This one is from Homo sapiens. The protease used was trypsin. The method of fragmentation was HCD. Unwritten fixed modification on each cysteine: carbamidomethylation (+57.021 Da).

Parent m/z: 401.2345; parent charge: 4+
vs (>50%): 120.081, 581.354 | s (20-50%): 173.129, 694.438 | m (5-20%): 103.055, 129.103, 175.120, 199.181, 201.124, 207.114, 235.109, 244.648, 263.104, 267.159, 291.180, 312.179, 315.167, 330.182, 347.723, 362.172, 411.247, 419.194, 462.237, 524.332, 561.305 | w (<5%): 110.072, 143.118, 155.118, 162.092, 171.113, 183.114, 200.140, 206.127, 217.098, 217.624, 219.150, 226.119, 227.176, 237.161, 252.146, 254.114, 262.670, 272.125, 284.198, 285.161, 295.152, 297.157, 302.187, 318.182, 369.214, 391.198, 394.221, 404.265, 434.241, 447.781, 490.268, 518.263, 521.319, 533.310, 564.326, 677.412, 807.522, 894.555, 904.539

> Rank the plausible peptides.
1. AKDFVFSLLGLVHR, probability 99%

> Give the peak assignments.
175.12 = y1, 312.18 = y2, 411.25 = y3, 206.13 = y3++, 524.33 = y4, 262.67 = y4++, 581.35 = y5, 291.18 = y5++, 694.44 = y6, 347.72 = y6++, 807.52 = y7, 404.27 = y7++, 894.56 = y8, 447.78 = y8++, 521.32 = y9++, 200.14 = b2, 315.17 = b3, 462.24 = b4, 561.31 = b5, 295.15 = y2-NH3, 394.22 = y3-NH3, 564.33 = y5-NH3, 677.41 = y6-NH3, 183.11 = b2-NH3, 297.16 = b3-H2O, 434.24 = a4, 533.31 = a5, 143.12 = internal LG-CO, 171.11 = internal LG, 173.13 = internal SL-CO, 199.18 = internal LL-CO, 201.12 = internal SL, 207.11 = internal FS-CO, 217.10 = internal FS-H2O, 227.18 = internal LL, 235.11 = internal FS, 263.10 = internal DF, 284.20 = internal LLG, 362.17 = internal DFV, 391.20 = internal KDF, 490.27 = internal KDFV, 110.07 = Imm-H, 120.08 = Imm-F

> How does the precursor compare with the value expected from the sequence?
Referenced to the computed m/z of 401.2345, the error is 0.0 ppm.

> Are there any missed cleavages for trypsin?
Number missed: 1, directly after K2.

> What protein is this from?
Transmembrane protein 102 (TMEM102, Q8N9M5), residues 63 to 76.